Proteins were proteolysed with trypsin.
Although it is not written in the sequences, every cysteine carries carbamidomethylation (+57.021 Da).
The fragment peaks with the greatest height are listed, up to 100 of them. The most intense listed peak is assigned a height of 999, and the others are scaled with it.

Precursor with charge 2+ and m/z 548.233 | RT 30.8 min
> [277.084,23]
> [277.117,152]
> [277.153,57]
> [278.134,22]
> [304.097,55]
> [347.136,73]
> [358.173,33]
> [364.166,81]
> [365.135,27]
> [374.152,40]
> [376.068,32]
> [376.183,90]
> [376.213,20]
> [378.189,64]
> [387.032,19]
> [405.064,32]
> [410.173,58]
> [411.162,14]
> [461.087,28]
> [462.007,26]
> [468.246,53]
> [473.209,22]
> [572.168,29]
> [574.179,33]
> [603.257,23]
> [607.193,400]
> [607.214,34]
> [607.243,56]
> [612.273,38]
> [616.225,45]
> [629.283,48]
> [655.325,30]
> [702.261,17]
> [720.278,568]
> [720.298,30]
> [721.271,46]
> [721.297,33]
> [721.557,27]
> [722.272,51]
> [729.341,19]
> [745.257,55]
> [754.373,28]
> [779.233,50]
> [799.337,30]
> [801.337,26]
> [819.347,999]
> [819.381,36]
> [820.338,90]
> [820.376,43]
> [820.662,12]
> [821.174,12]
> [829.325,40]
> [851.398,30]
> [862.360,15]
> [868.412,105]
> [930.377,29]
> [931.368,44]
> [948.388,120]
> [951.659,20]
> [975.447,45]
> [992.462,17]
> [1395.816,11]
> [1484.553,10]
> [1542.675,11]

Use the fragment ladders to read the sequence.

Precursor m/z 548.233 at 2+ works out to 1094.451 Da neutral mass.

Reading the y ions from the C-terminus, with water plus a proton (19.018) as the start:
y? 364.166: +345.148 = a gap (residues unknown)
y? 607.193: +243.027 = Y(+79.97)
y? 720.278: +113.085 = L/I
y? 819.347: +99.069 = V
y? 948.388: +129.041 = E
Gap between the last y ion and the whole peptide (MH+): 147.07 = F

b ions in order from the N-terminus, measured from a proton (1.007):
b2 277.117: +276.110 = a gap that may be E + F (this step gives no order)
b3 376.183: +99.066 = V

Reading, N- to C-terminus: FEVLY[+79.9663]<345.148> (unresolved stretches are given as masses). Read L as L or I.

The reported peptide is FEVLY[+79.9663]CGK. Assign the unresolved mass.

345.148 = C[+57.0215]GK (calculated 345.147)
Whole peptide: calculated 1094.451 Da, measured 1094.451.

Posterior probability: 99%
Identified fragments:
277.12  b2+
304.10  y4++
347.14  y3-NH3+
358.17  b3-H2O+
364.17  y3+
376.18  b3+
410.17  y6++
461.09  internal Y[+79.9663]CG
607.19  y4+
720.28  y5+
819.35  y6+
930.38  y7-H2O+
931.37  y7-NH3+
948.39  y7+